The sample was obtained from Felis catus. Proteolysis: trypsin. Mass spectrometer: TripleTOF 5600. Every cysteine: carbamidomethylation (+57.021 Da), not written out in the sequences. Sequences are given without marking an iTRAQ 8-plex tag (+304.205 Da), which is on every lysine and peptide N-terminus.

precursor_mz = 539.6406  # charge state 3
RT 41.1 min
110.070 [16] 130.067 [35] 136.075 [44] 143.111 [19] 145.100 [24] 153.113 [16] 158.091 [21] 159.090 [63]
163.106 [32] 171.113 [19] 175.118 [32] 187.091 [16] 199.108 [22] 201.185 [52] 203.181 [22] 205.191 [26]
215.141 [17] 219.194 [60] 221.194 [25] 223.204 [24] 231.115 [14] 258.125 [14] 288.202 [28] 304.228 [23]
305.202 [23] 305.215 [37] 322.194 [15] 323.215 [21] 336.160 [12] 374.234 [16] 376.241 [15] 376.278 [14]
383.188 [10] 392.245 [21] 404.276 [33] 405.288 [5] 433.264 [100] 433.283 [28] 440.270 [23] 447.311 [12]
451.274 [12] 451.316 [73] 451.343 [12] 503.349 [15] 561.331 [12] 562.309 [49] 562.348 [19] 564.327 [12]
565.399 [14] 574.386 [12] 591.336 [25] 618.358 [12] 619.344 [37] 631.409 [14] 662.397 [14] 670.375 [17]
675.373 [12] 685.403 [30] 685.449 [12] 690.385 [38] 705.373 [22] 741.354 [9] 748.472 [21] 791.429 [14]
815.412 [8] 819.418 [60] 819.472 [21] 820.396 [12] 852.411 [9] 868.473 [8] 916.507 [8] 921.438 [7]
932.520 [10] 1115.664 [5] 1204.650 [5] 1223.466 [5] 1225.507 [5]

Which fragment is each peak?
imm W = 159.090, b1 = 433.264, y1 = 451.316, b2 = 619.344, a3 = 662.397, y3 = 685.403, b3 = 690.385, a4 = 791.429, b4 = 819.418, b5 = 932.520

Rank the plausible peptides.
QWAEIFSK - probable